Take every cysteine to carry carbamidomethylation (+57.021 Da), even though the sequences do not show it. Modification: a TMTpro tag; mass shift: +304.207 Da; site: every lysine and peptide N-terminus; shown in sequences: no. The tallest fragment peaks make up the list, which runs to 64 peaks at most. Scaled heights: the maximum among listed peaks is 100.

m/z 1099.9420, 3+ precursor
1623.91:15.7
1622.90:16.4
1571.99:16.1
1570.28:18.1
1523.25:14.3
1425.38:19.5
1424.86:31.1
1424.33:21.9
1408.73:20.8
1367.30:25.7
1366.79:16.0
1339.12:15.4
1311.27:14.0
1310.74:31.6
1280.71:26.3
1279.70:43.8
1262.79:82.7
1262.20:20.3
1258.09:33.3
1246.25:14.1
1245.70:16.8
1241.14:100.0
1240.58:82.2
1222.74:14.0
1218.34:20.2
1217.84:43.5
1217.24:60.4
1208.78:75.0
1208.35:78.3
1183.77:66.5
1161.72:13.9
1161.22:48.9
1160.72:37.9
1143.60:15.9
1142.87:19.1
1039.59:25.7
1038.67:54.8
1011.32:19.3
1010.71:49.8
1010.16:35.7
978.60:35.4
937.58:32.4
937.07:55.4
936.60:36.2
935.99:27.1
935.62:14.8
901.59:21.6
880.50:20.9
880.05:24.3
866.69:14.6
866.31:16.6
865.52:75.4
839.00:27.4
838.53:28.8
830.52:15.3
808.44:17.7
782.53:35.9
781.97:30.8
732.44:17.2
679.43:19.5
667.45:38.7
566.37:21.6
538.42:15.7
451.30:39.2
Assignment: GVQIQAHPSQLVLTLEGEDIGELDK (0.99)
Error: -2.2 ppm
Bonds covered: 13 of 24
Order not fixed by the main ion series: G1-Q5, H7-L11, T14-L15, G17-D19
Assignments: 451.30 -> y1+; 566.37 -> y2+; 679.43 -> y3+; 732.44 -> b11++; 781.97 -> b12++; 808.44 -> y4+; 830.52 -> b5+; 838.53 -> b13++; 865.52 -> y5+; 880.05 -> b14-H2O++; 901.59 -> b6+; 936.60 -> b15-H2O++; 978.60 -> y6+; 1010.16 -> b16++; 1160.72 -> b19++; 1208.35 -> b20-H2O++; 1217.24 -> b20++; 1222.74 -> b9+ or y8+; 1245.70 -> b21++; 1279.70 -> y9+; 1280.71 -> y9+ isotope; 1366.79 -> b23++; 1408.73 -> y10+; 1424.33 -> b24++; 1622.90 -> y12+; 1623.91 -> y12+ isotope

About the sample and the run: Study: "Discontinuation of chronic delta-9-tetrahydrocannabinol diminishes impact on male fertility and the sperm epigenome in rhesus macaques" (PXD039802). The sample was taken from Macaca mulatta. Conditions of this sample: run type: fraction series; material: seminal fluid; mixed conditions: pre-THC, moderate THC, heavy THC and post-discontinuation samples plus pooled reference. Cleavage enzyme: trypsin. Recorded on Orbitrap Fusion. Low-resolution MS/MS; allow 0.5 m/z on fragment masses.